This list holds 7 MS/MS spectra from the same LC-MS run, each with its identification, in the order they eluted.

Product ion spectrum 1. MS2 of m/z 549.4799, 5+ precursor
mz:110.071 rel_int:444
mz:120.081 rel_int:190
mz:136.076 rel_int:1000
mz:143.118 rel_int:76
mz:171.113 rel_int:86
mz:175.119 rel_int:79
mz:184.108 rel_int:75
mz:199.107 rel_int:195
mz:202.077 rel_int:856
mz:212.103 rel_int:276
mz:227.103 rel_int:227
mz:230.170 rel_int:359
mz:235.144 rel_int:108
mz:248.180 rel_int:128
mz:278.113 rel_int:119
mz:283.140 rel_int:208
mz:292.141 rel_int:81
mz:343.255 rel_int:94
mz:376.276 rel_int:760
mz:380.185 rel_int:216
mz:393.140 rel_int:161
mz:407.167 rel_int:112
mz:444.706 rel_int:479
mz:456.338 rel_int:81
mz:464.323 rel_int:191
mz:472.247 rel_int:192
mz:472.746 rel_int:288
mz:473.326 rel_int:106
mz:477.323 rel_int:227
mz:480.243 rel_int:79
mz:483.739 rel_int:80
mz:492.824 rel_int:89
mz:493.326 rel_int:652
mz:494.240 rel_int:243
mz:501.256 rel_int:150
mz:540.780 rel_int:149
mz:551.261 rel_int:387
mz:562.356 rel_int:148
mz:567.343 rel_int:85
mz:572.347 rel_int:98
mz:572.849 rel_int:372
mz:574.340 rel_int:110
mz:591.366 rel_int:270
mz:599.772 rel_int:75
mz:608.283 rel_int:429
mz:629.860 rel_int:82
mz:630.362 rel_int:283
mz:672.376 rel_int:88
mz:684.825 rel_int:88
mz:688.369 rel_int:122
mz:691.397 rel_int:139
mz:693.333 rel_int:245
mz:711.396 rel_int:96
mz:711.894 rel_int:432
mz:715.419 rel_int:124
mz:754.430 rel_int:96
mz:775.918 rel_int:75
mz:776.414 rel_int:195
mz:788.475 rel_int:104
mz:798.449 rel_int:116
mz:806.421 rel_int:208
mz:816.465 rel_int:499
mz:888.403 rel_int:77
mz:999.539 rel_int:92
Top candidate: [+229.1629]-YHNDEVNNLGLVYNDYNTK[+229.1629], probability 0.99
Modifications: a TMT 6/10/11-plex tag on the N-terminus and a TMT 6/10/11-plex tag on K19 | Measured neutral mass: 2742.363 Da | Order not shown by the fragments: Y1-D4, L9-G10, L11-D15
Fragment ions:
  136.076 Imm-Y
  376.276 y1+
  444.706 b5++
  110.071 Imm-H
  608.283 b8++
  551.261 b7++
  230.170 intact tag
  591.366 y3+
  693.333 b10++
  494.240 b6++
  477.323 y2+
  380.185 b4++
  393.140 int YND
  574.340 y3-NH3+
  754.430 y4+
  684.825 b10-NH3++
  483.739 y6-NH3++
  888.403 b5+
  599.772 b8-NH3++

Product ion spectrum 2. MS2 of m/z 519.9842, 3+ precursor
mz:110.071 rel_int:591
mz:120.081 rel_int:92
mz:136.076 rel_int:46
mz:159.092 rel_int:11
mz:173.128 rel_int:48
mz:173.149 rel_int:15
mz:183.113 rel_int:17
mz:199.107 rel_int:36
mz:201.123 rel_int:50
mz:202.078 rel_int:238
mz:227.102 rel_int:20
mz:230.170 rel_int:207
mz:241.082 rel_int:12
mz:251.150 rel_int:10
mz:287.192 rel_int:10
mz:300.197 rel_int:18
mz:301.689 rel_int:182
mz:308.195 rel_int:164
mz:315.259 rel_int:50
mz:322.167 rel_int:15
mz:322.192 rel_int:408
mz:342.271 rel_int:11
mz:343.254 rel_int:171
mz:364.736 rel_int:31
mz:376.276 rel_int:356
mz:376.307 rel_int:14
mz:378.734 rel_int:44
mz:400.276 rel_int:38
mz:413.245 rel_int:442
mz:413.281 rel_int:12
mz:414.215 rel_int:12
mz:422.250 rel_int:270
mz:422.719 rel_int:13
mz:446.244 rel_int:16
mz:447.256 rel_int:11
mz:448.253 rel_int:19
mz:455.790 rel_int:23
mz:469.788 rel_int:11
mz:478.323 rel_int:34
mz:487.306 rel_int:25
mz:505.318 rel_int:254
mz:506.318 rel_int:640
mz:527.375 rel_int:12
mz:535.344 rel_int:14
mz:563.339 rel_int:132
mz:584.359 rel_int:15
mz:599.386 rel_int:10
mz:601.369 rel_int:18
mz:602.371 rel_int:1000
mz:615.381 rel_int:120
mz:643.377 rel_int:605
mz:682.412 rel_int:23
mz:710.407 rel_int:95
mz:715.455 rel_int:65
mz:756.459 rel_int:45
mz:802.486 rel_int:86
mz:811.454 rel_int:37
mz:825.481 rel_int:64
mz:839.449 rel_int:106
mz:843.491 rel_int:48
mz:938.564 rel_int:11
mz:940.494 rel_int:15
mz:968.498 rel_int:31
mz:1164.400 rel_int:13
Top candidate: [+229.1629]-IYHISIPEK[+229.1629], probability 0.99
Modifications: a TMT 6/10/11-plex tag on the N-terminus and a TMT 6/10/11-plex tag on K9 | Measured neutral mass: 1556.931 Da | Order not shown by the fragments: none
Fragment ions:
  602.371 y3+
  506.318 b2+
  643.377 b3+
  110.071 Imm-H
  413.245 b5-H2O++
  322.192 b3++
  376.276 y1+
  422.250 b5++
  505.318 y2+
  230.170 intact tag
  301.689 y3++
  343.254 b1+
  615.381 a3+
  802.486 y5+
  715.455 y4+
  825.481 b5-H2O+
  201.123 int IS
  315.259 a1+
  173.128 int IS-CO
  843.491 b5+
  136.076 Imm-Y
  756.459 b4+
  378.734 b4++
  199.107 int PE-CO
  478.323 a2+
  487.306 y2-H2O+
  227.102 int PE
  183.113 int IS-H2O
  584.359 y3-H2O+
  414.215 int YHI
  469.788 b6-H2O++
  938.564 b6-H2O+
  251.150 int HI

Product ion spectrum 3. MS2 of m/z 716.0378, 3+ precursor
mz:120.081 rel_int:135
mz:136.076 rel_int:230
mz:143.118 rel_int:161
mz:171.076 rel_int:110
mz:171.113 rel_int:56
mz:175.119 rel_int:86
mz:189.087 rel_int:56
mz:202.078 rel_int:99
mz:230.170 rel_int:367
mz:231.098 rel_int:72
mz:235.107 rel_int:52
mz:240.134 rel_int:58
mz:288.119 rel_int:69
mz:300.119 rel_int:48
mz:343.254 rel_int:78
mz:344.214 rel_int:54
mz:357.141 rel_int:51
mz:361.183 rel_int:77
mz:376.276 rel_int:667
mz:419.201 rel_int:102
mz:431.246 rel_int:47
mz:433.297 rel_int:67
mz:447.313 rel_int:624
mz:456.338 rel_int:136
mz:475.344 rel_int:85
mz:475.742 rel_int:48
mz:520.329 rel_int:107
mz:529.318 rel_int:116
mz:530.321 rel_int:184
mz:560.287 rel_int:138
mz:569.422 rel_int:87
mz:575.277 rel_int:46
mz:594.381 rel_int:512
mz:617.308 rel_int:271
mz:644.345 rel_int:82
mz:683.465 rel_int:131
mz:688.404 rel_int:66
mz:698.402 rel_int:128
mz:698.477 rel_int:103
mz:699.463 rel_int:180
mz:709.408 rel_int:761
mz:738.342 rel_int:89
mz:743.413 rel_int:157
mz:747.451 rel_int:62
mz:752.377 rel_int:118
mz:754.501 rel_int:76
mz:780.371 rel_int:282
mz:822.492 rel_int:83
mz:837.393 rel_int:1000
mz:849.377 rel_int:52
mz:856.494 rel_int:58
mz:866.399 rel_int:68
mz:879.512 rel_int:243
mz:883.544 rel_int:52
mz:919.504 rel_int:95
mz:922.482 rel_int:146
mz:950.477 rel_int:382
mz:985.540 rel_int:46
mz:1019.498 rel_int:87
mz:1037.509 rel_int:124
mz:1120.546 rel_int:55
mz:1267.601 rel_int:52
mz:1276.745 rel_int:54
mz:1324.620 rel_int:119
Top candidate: [+229.1629]-NSEGYGISTEGIDFAK[+229.1629], probability 0.99
Modifications: a TMT 6/10/11-plex tag on the N-terminus and a TMT 6/10/11-plex tag on K16 | Measured neutral mass: 2145.092 Da | Order not shown by the fragments: T9-E10
Fragment ions:
  837.393 b6+
  709.408 y4+
  376.276 y1+
  447.313 y2+
  594.381 y3+
  950.477 b7+
  230.170 intact tag
  780.371 b5+
  617.308 b4+
  879.512 y6+
  136.076 Imm-Y
  143.118 int GI-CO
  922.482 a7+
  560.287 b3+
  120.081 Imm-F
  1037.509 b8+
  1324.620 b11+
  752.377 a5+
  171.076 int ST-H2O
  1019.498 b8-H2O+
  822.492 y5+
  231.098 int TE
  288.119 int TEG
  189.087 int ST
  171.113 int GI
  1120.546 b9-H2O+
  344.214 b1+
  1267.601 b10+
  431.246 b2+

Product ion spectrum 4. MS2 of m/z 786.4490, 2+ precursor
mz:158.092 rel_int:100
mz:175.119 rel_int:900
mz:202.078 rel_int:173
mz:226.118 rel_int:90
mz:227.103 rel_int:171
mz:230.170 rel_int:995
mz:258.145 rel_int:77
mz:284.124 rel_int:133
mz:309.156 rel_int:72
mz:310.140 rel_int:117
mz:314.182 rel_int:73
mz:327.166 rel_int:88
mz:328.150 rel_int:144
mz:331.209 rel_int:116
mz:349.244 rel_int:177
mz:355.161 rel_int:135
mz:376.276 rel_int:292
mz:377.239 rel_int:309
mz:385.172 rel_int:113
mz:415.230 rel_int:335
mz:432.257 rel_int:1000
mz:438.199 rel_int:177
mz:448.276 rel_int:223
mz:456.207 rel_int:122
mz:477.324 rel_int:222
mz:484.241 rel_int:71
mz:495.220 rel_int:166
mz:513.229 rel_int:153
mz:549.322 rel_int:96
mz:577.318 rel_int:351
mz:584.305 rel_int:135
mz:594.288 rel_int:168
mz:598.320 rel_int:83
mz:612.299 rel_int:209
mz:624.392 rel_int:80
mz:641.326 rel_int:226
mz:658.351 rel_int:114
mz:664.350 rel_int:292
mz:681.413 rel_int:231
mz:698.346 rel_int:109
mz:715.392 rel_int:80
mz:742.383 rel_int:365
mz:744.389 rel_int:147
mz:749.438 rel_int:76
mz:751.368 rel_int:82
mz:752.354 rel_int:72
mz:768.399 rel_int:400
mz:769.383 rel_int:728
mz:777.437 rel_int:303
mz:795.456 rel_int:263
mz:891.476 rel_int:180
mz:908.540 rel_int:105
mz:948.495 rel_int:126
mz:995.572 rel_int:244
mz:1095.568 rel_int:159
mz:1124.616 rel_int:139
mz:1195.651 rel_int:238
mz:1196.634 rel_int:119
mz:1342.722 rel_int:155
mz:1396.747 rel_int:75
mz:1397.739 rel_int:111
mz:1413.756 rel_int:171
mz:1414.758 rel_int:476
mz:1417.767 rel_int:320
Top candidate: [+229.1629]-FAESLNGFTK[+229.1629], probability 0.90
Modifications: a TMT 6/10/11-plex tag on the N-terminus and a TMT 6/10/11-plex tag on K10 | Measured neutral mass: 1570.883 Da | Order not shown by the fragments: none
Fragment ions:
  230.170 intact tag
  577.318 b3+
  377.239 b1+
  777.437 b5+
  664.350 b4+
  376.276 y1+
  795.456 y5+
  995.572 y7+
  1195.651 y9+
  681.413 y4+
  448.276 b2+
  477.324 y2+
  891.476 b6+
  349.244 a1+
  1095.568 b8+
  1124.616 y8+
  948.495 b7+
  908.540 y6+
  549.322 a3+
  624.392 y3+
  749.438 a5+

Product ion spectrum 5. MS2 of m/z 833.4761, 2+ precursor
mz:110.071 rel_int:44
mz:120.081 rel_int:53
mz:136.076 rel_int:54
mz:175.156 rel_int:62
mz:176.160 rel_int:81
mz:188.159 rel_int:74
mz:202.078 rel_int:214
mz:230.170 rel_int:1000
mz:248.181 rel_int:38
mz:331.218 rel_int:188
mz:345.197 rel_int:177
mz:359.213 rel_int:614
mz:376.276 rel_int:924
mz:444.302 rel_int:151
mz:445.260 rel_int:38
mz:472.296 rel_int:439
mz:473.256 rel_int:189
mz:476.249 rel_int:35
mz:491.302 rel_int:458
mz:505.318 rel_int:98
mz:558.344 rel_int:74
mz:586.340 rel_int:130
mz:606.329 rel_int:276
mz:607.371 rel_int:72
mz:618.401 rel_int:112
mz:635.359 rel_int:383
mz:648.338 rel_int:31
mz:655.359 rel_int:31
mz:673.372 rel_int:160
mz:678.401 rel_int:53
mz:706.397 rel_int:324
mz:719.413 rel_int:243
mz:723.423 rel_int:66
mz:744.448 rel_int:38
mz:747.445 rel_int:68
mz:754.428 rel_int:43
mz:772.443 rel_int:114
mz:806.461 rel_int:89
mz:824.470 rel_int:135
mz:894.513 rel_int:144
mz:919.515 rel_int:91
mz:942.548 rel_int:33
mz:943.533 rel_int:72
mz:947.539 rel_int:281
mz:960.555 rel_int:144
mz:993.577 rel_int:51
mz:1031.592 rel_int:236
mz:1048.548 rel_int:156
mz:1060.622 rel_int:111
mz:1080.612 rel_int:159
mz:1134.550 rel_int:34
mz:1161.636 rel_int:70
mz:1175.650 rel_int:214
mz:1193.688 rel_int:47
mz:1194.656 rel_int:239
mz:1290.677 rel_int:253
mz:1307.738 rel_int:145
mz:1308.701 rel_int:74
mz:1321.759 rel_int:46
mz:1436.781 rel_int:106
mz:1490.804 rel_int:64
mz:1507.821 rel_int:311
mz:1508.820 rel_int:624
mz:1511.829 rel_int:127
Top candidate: [+229.1629]-DQISVFEIEK[+229.1629], probability 0.99
Modifications: a TMT 6/10/11-plex tag on the N-terminus and a TMT 6/10/11-plex tag on K10 | Measured neutral mass: 1664.938 Da | Order not shown by the fragments: none
Fragment ions:
  230.170 intact tag
  376.276 y1+
  1290.677 b9+
  473.256 b2+
  345.197 b1+
  673.372 b4+
  1080.612 y7+
  1048.548 b7+
  894.513 y5+
  824.470 parent-H2O++
  586.340 b3+
  772.443 b5+
  618.401 y3+
  505.318 y2+
  919.515 b6+
  558.344 a3+
  1161.636 b8+
  747.445 y4+
  120.081 Imm-F
  993.577 y6+
  1193.688 y8+
  1321.759 y9+
  754.428 b5-H2O+
  744.448 a5+
  445.260 a2+
  655.359 b4-H2O+

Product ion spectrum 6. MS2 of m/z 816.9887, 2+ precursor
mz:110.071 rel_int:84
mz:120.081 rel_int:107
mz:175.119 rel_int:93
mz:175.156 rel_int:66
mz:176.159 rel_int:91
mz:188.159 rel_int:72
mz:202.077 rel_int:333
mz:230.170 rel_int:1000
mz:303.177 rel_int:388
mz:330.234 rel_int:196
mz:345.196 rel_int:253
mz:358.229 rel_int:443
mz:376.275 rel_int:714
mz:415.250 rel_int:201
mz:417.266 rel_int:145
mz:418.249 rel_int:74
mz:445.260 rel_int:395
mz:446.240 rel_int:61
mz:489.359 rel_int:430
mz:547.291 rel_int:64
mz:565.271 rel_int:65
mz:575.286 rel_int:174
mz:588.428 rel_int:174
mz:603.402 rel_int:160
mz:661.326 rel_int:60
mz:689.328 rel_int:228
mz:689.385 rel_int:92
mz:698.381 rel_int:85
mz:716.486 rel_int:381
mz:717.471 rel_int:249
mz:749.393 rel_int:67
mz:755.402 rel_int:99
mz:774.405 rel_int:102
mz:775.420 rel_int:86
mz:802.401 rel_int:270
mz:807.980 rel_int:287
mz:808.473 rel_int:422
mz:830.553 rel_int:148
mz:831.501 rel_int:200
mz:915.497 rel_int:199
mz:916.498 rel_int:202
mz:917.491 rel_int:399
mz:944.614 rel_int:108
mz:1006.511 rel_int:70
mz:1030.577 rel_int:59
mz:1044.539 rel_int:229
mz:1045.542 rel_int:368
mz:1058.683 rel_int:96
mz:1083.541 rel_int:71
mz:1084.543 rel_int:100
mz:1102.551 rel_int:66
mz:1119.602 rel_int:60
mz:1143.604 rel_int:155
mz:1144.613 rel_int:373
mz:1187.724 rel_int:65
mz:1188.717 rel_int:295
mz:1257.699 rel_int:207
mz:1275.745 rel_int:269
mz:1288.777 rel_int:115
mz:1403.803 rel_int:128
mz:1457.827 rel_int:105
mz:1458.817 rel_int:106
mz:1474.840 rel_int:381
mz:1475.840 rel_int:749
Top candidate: [+229.1629]-QSPFIDLNLK[+229.1629], probability 0.98
Modifications: a TMT 6/10/11-plex tag on the N-terminus and a TMT 6/10/11-plex tag on K10 | Measured neutral mass: 1631.963 Da | Order not shown by the fragments: P3-F4, I5-D6
Fragment ions:
  230.170 intact tag
  376.275 y1+
  358.229 b1+
  489.359 y2+
  808.473 parent-NH3++
  917.491 b6+
  445.260 b2+
  716.486 y4+
  1144.613 b8+
  1188.717 y8+
  807.980 parent-H2O++
  1275.745 y9+
  1257.699 b9+
  330.234 a1+
  603.402 y3+
  417.266 a2+
  120.081 Imm-F
  689.385 b4+
  1030.577 b7+

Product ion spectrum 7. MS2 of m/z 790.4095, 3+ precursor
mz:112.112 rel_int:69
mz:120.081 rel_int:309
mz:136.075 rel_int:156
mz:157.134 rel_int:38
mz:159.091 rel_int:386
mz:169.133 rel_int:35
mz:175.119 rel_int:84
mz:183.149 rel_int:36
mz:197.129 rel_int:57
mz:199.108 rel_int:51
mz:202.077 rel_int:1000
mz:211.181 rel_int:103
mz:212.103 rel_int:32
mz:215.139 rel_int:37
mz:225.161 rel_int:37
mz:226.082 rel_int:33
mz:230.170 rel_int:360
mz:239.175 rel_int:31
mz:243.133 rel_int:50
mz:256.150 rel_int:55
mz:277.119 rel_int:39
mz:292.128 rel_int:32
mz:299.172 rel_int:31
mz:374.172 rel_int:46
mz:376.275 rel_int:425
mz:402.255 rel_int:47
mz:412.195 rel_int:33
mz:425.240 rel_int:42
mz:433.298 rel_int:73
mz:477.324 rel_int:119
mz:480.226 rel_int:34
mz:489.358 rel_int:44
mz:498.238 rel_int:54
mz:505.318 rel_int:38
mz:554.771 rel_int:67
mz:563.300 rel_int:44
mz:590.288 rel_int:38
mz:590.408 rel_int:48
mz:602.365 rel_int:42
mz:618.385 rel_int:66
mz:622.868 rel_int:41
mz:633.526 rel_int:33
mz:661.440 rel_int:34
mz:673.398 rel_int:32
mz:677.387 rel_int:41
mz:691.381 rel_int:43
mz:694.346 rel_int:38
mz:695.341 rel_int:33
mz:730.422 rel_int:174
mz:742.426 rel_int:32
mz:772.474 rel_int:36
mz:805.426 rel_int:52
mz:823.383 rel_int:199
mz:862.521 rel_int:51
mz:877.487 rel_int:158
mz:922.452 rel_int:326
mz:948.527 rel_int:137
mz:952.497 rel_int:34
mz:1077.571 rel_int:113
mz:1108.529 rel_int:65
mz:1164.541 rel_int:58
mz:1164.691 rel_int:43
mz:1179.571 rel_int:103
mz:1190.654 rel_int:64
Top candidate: [+229.1629]-FGEMEVWALEAFGASNILR, probability 0.99
Modifications: a TMT 6/10/11-plex tag on the N-terminus | Measured neutral mass: 2368.207 Da | Order not shown by the fragments: F1-E3, S15-L18
Fragment ions:
  159.091 Imm-W
  230.170 intact tag
  922.452 b6+
  120.081 Imm-F
  823.383 b5+
  730.422 y7+
  877.487 y8+
  948.527 y9+
  1077.571 y10+
  1179.571 b8+
  175.119 y1+
  1108.529 b7+
  1190.654 y11+
  563.300 b3+
  602.365 y5+
  694.346 b4+
  673.398 y6+

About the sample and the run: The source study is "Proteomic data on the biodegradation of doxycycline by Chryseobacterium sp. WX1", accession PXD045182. The sample originates from Chryseobacterium sp. P567. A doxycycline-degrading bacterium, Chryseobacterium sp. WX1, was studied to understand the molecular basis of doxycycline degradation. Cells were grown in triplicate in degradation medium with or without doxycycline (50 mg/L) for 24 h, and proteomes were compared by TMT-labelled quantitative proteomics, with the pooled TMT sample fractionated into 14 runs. Recorded for this sample: strain: WX1; material: cells; time: 24 h; medium: doxycycline degradation medium. Proteolysis was carried out with trypsin. Peptides were fragmented with HCD and the spectra were recorded on Orbitrap Exploris 480.